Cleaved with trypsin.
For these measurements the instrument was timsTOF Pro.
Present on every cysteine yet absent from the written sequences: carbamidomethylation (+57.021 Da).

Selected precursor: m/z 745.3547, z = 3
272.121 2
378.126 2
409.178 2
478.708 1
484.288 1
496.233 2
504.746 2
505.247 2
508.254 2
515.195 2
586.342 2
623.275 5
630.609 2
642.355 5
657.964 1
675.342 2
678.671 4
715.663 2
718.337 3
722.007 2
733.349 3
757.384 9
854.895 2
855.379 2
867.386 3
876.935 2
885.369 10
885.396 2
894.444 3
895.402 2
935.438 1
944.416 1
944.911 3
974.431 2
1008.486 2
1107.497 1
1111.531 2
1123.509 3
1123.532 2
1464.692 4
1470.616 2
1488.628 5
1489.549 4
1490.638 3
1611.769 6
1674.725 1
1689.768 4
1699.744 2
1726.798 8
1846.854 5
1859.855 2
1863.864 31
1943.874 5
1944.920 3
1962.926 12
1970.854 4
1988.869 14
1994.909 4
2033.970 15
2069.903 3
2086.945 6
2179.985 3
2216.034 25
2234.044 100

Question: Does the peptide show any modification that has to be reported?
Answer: The answer is no.

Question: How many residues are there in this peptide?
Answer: The peptide is 20 residues long.

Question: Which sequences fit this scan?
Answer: AEAVHDFDIIDNHDGTHTVK
Certainty: 99%

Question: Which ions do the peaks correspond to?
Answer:
272.12	b3
378.13	int(DFD)
484.29	y4
496.23	y9-NH3²⁺
504.75	y9²⁺
508.25	b5
623.28	b6
642.36	y6
675.34	y12²⁺
757.38	y7
854.90	y15-H2O²⁺
855.38	y15-NH3²⁺
885.37	b8
894.44	y8
944.42	b17²⁺
1008.49	y9
1111.53	b10
1123.51	y10
1464.69	y13
1611.77	y14
1726.80	y15
1846.85	y16-NH3
1863.86	y16
1944.92	y17-H2O
1962.93	y17
1970.85	b18-H2O
1988.87	b18
2033.97	y18
2069.90	b19-H2O
2234.04	precursor